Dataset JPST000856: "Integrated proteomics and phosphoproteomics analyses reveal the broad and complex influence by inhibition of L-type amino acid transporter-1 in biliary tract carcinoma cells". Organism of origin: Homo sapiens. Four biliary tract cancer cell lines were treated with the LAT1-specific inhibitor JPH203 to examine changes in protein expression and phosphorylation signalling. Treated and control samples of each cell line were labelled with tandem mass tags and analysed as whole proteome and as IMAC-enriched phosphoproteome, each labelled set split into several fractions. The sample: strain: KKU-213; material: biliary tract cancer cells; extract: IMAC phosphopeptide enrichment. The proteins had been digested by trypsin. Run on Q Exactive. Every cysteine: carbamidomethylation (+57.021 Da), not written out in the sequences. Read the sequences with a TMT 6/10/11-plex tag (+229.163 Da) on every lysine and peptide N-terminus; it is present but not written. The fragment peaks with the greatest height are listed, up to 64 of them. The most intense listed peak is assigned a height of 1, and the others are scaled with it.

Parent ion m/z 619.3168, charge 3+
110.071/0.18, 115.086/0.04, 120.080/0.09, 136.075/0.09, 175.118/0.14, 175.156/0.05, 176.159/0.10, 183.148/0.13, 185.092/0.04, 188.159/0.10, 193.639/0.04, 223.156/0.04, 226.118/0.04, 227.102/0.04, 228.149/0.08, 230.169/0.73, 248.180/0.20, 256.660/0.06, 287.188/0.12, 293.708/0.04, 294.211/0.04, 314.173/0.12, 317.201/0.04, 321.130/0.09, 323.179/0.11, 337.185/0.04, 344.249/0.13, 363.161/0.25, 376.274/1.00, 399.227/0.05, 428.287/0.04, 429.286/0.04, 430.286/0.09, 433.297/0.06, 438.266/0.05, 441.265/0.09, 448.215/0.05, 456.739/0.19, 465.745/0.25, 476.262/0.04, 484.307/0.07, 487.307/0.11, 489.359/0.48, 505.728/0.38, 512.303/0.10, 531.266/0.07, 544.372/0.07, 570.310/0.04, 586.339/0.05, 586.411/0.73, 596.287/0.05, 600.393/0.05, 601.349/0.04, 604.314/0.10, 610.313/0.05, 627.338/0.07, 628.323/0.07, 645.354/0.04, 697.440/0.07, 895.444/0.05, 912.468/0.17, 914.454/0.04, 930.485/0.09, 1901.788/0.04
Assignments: y1 376.274, y2 489.359, y3 586.411, y3^2 293.708, b1^2 193.639, b4^2 363.161, b6^2 448.215, b7^2 505.728, y4-18 697.440, b2-98^2 228.149, b3-98^2 256.660, b4-98 627.338, b4-98^2 314.173, b6-98^2 399.227, b7-98 912.468, b7-98^2 456.739, int EP 227.102, intact tag 230.169
Potential peptides:
1) RS(ph)GDLGDMEPLK | 99%
Theoretical neutral mass: 1854.9316 Da | Precursor error: -1.7 ppm | Intensity explained: 55% | Cleavages seen: 7 of 11 | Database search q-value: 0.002 | From protein: Catenin delta-1 (CTNND1, O60716) | Protein positions: 919-930 | Neutral mass: 1854.929 Da | Order not shown by the fragments: S2-D4, L5-G6, M8-E9